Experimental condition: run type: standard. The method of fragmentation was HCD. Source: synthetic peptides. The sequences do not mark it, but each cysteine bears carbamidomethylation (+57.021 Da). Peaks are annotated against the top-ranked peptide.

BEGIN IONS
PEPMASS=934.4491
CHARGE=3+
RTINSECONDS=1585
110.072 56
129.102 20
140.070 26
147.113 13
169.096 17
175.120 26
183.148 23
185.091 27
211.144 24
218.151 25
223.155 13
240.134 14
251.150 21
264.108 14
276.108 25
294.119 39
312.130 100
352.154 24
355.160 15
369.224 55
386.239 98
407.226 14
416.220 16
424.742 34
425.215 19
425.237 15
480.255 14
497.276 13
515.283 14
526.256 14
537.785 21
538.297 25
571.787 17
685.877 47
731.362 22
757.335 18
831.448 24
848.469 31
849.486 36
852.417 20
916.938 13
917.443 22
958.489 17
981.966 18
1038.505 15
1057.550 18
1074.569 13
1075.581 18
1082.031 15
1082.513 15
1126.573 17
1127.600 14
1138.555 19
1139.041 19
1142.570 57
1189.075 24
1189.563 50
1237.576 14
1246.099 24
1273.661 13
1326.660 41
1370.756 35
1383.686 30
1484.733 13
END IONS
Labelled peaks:
- y1+, 175.120
- y3+, 369.224
- y7+, 848.469
- y7++, 424.742
- y9+, 1074.569
- y9++, 537.785
- y16++, 852.417
- y17++, 916.938
- y21++, 1138.555
- y22++, 1189.075
- b3+, 312.130
- b4+, 425.215
- b5+, 526.256
- y4-H2O+, 480.255
- y7-NH3+, 831.448
- y7-NH3++, 416.220
- y9-NH3+, 1057.550
- b3-H2O+, 294.119
- Imm-H, 110.072
- y17++ isotope, 917.443
Candidate sequences:
1) SSHLTNSIEEASSPASEPEPPREPPR | highly likely, 90%
Modified residues: none
Mass error: -0.3 ppm
Matched intensity: 36%
Cleavages seen: 9 of 25
Measured neutral mass: 2800.325 Da